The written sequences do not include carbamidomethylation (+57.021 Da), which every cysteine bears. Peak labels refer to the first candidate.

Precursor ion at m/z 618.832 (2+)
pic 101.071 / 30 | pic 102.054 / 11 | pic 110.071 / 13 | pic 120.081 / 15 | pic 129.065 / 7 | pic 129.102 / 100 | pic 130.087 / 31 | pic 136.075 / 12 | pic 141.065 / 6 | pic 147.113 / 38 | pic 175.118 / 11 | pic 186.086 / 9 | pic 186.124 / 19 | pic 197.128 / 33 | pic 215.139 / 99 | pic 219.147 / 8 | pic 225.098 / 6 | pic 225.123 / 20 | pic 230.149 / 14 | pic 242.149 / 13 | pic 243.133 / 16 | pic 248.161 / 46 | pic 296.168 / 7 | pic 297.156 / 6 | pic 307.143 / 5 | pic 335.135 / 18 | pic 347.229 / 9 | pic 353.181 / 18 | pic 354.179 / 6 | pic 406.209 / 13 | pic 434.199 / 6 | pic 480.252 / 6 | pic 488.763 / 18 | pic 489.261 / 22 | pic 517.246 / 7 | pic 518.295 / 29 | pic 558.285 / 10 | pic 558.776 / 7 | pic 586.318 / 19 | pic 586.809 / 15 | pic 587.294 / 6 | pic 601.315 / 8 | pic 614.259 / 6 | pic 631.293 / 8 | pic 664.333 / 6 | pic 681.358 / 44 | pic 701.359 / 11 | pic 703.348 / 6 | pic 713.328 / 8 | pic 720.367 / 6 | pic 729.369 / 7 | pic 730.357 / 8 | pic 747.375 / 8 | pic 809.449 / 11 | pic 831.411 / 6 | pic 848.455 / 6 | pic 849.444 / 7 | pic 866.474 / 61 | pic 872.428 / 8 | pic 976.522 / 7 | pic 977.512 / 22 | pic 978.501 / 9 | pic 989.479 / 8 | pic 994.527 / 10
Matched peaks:
  101.07 imm(Q)
  102.05 a1
  129.10 y1-H2O
  130.09 y1-NH3
  136.08 imm(Y)
  147.11 y1
  186.09 int. QG
  186.12 int. GK
  215.14 a2
  225.12 b2-H2O
  230.15 y2-H2O
  242.15 int. LQ
  243.13 b2
  248.16 y2
  335.14 int. YGN
  347.23 y3
  353.18 b3-H2O
  406.21 int. GKYG
  488.76 y9-H2O++
  489.26 y9-NH3++
  518.30 y5
  664.33 y6-NH3
  681.36 y6
  701.36 b6-H2O
  809.45 y7
  848.46 y8-H2O
  849.44 y8-NH3
  866.47 y8
  872.43 b8-H2O
  976.52 y9-H2O
  977.51 y9-NH3
  994.53 y9
Best candidate: ELQGKYGNVTK (confident, 99%)
Molecular formula: C54H89N15O18; Calculated monoisotopic mass: 1235.6510 Da; Bond coverage: 8 of 10; Precursor neutral mass: 1235.649 Da

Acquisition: The sample: run type: standard. Dissociation method: HCD. No biological sample was used; the peptides were synthesised.